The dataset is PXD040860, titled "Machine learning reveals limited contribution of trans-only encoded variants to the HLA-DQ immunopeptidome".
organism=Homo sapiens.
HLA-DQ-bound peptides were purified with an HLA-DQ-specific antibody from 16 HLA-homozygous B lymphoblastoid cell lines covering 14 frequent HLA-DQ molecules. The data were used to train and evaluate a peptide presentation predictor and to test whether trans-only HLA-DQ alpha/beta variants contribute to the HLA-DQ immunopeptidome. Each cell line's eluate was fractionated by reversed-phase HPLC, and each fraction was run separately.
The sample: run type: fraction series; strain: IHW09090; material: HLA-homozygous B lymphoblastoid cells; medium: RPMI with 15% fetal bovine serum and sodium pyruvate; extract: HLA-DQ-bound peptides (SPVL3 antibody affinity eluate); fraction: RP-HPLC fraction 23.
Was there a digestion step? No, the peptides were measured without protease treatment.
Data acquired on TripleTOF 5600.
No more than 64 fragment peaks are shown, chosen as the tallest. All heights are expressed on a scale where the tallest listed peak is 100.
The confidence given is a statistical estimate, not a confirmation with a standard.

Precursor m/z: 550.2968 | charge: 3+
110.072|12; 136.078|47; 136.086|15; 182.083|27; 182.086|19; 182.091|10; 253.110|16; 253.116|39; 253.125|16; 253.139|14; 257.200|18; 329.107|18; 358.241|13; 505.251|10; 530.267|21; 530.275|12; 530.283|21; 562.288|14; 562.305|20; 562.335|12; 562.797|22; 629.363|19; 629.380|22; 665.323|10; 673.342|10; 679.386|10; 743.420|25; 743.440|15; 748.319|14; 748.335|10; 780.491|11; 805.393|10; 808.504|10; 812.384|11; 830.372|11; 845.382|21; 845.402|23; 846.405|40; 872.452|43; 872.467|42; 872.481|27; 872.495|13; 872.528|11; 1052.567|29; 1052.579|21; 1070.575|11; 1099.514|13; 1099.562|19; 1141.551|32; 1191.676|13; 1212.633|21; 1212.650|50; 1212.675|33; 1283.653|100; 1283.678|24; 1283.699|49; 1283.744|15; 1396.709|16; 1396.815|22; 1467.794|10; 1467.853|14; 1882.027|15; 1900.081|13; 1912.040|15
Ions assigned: 182.08 (y1) | 253.12 (y2) | 629.38 (b5) | 743.42 (b6) | 872.47 (b7) | 1070.58 (b9) | 1212.63 (b11) | 1283.68 (b12) | 1467.79 (b14) | 1052.57 (b9-H2O) | 562.31 (b10-H2O++) | 562.80 (b10-NH3++) | 136.08 (Imm-Y)
Proposed sequence: VM(ox)RIINEPTAAAIAY - near certain, 99%
Monoisotopic mass: 1647.8654 Da
Share of listed intensity explained: 25%
Backbone bonds with an ion: 8 of 14
Observed mass: 1647.869 Da
Order taken from the database: V1-I5, P8-T9